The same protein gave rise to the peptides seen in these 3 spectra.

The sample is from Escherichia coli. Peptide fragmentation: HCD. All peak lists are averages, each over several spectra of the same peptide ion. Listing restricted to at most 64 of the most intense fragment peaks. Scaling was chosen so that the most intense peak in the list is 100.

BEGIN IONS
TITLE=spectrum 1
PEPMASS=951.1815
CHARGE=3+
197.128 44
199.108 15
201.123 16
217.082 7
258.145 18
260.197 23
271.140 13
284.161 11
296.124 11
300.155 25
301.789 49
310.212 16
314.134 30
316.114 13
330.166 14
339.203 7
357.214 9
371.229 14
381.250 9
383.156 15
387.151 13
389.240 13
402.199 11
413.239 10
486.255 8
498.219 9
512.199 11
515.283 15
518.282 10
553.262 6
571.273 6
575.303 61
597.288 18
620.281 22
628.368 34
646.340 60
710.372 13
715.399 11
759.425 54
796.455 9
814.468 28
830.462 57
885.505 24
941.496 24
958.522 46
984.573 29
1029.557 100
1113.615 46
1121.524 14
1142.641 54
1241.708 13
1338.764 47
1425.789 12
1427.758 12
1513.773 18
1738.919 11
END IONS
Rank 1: GKTDLISVAVEPTDSPVIAQALAGEEIK [near certain, 99%]
Peak identities: internal-PV at 197.128, internal-PT at 199.108, internal-IS at 201.123, internal-TD at 217.082, b5++ at 258.145, y2 at 260.197, internal-AQA at 271.140, internal-SPV at 284.161, internal-PTD-H2O at 296.124, internal-AVE at 300.155, internal-PVI at 310.212, internal-PTD at 314.134, internal-GEE at 316.114, internal-TDL at 330.166, internal-SVAV at 357.214, y3-H2O at 371.229, internal-PVIA at 381.250, internal-AGEE at 387.151, y3 at 389.240, b4 at 402.199, internal-PTDSP at 498.219, b5 at 515.283, y4 at 518.282, y5 at 575.303, internal-PTDSPV at 597.288, b6 at 628.368, y6 at 646.340, b7 at 715.399, y7 at 759.425, b8-H2O at 796.455, b8 at 814.468, y8 at 830.462, b9 at 885.505, y9-NH3 at 941.496, y9 at 958.522, b10 at 984.573, y10 at 1029.557, b11 at 1113.615, y11 at 1142.641, y12 at 1241.708, y13 at 1338.764, y14 at 1425.789, b15 at 1513.773, y17 at 1738.919

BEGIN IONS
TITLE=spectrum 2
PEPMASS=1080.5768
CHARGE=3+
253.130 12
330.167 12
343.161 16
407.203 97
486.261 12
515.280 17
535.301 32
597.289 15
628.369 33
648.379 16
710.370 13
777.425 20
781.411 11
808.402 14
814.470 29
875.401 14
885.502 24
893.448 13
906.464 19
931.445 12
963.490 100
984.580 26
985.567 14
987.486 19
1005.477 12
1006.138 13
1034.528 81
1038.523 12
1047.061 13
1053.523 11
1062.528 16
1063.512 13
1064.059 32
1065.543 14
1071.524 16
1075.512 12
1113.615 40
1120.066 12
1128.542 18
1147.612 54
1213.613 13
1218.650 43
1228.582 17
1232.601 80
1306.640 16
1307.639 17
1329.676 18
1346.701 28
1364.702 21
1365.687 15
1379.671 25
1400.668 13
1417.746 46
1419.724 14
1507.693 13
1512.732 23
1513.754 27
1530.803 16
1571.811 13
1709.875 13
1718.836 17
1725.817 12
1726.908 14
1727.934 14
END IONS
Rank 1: GKTDLISVAVEPTDSPVIAQALAGEEIKPGPH [near certain, 99%]
Peak identities: y2 at 253.130, internal-TDL at 330.167, y4 at 407.203, b5 at 515.280, y5 at 535.301, internal-PTDSPV at 597.289, b6 at 628.369, y6 at 648.379, y7 at 777.425, b8 at 814.470, b9 at 885.502, y8 at 906.464, y9 at 963.490, b10 at 984.580, b10 M+1 at 985.567, y10 at 1034.528, b21++ at 1047.061, y21++ at 1064.059, b11 at 1113.615, y22-NH3++ at 1120.066, y11 at 1147.612, y24++ at 1213.613, y12 at 1218.650, y13-NH3 at 1329.676, y13 at 1346.701, y14 at 1417.746, b15 at 1513.754, y15 at 1530.803, b17 at 1709.875

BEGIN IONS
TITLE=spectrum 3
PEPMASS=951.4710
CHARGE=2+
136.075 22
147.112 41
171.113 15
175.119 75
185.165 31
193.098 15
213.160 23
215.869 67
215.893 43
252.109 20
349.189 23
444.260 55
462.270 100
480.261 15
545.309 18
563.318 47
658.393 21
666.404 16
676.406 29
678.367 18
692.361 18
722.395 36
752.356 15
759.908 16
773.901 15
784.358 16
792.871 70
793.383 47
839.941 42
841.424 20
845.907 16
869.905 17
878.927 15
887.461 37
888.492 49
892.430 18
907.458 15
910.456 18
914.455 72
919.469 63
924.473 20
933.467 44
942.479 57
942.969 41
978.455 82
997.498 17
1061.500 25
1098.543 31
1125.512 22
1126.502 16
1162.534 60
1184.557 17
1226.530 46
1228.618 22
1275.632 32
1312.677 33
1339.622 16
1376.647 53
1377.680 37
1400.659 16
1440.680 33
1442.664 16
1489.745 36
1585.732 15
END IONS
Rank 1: GYKLTLTM(+15.99)PETM(+15.99)SIER [near certain, 99%]
Peak identities: Y immonium at 136.075, y1 at 175.119, a2 at 193.098, b3 at 349.189, b4-H2O at 444.260, b4 at 462.270, b5-H2O at 545.309, b5 at 563.318, b6-H2O at 658.393, b6 at 676.406, y6 at 752.356, y14++ at 841.424, b8-NH3 at 907.458, y15-NH3++ at 914.455, precursor-CH4SO++ at 919.469, b8 at 924.473, precursor-H2O++ at 942.479, precursor-NH3++ at 942.969, y8 at 978.455, y9-CH4SO at 1061.500, y9 at 1125.512, y9 M+1 at 1126.502, y10-CH4SO at 1162.534, y10 at 1226.530, y11-CH4SO at 1275.632, y11 at 1339.622, y12 at 1440.680, y13-CH4SO at 1489.745

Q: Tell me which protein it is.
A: Cysteine synthase A (cysK, P0ABK5).

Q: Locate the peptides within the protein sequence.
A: GYKLTLTMPETMSIER (85-100), GKTDLISVAVEPTDSPVIAQALAGEEIK (194-221), GKTDLISVAVEPTDSPVIAQALAGEEIKPGPH (194-225).

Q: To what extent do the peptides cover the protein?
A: Together they cover 48 out of 323 residues (15%).